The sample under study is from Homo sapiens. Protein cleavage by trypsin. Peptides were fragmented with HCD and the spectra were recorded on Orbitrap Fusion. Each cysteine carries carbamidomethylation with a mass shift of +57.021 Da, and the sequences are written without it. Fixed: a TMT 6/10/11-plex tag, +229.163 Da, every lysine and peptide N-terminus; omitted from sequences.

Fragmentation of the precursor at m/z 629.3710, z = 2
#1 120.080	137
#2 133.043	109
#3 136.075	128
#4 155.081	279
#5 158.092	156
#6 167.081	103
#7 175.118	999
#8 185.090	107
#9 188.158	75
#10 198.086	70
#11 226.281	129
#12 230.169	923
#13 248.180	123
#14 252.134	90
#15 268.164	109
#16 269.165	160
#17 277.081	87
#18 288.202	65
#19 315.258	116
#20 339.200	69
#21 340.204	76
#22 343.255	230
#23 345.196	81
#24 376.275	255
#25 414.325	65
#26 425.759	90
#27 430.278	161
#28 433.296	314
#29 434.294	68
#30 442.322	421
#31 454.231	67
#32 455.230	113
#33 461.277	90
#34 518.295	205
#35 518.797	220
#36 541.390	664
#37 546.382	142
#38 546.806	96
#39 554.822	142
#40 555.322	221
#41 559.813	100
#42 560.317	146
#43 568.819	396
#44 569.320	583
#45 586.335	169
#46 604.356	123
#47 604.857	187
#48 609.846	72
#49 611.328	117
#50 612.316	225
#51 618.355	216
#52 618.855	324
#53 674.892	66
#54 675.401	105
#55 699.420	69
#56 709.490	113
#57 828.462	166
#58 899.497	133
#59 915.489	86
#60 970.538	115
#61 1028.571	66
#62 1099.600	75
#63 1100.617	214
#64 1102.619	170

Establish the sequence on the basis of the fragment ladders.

Given a precursor m/z of 629.3710 and a charge of 2+, the neutral mass equals 1256.727 Da.

The y series is read from the C-terminus and starts from water plus a proton (19.018):
y1 175.118: +156.100 = R
y2 288.202: +113.084 = L/I
y4 430.278: +142.076 = a gap consistent with A + A
y? 915.489: +485.211 = a gap, left open
What is left from the last y ion to MH+: 342.25 = L/I with the terminal +229.16

b series (read from the N-terminus; start 1.007, a proton):
b1 343.255: +342.248 = L/I with the terminal +229.16
b3 586.335: +243.080 = a gap consistent with D + Q, or E + N
b4 699.420: +113.085 = L/I
b5 828.462: +129.042 = E
b6 899.497: +71.035 = A
b7 970.538: +71.041 = A
Going from the last b ion to the whole peptide (MH+ minus water): 269.19 = a gap consistent with L/I + R

Partial sequence: L<243.080>LEAALR. Read L as L or I.

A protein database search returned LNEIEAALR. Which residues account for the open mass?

NE weighs 243.086, for the gap of 243.080.
Whole peptide: calculated 1256.729 Da, measured 1256.727.

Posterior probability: 99%
Interpreted peaks: y1 = 175.118 | whole tag = 230.169 | b3-NH3 = 569.320 | b1 = 343.255 | b3 = 586.335 | b5 = 828.462 | y4 = 430.278 | y1-NH3 = 158.092 | b6 = 899.497 | a1 = 315.258 | b7 = 970.538 | y8 = 915.489 | b4 = 699.420 | y2 = 288.202